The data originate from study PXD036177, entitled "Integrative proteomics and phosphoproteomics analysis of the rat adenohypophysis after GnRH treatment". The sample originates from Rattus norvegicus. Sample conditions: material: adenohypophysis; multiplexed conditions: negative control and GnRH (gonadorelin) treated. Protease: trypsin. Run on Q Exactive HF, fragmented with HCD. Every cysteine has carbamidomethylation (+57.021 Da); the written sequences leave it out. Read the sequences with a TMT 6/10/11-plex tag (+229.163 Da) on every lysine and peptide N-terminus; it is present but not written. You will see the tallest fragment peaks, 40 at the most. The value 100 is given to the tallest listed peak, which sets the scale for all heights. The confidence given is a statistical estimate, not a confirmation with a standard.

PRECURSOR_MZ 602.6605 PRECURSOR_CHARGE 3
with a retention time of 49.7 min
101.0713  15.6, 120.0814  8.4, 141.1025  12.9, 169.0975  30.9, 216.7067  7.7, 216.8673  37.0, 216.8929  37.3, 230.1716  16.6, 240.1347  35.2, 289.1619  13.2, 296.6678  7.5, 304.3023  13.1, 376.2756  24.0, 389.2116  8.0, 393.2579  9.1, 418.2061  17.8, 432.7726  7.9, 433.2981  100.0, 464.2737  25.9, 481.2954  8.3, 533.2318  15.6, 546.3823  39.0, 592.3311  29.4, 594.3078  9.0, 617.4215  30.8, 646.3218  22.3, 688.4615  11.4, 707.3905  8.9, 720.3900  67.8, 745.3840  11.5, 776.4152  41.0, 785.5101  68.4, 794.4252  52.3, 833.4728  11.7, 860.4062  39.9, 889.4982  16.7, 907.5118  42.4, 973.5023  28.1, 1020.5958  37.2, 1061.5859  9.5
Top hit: AYQQILDVLDENR 0.99
Modifications: only the fixed ones
Chemical formula: C76[13C]4H129N20[15N]O26
Calculated monoisotopic mass: 1804.9522 Da
Explained intensity: 32%
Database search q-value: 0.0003
Species: Rattus norvegicus
Stretches of unproven order: A1-Y2, N12-R13
Peak annotations: {"101.0713": "imm(Q)", "230.1716": "cleaved tag", "289.1619": "y2", "418.2061": "y3", "464.2737": "b2", "533.2318": "y4", "592.3311": "b3", "646.3218": "y5", "720.3900": "b4", "745.3840": "y6", "833.4728": "b5", "860.4062": "y7", "973.5023": "y8", "1061.5859": "b7"}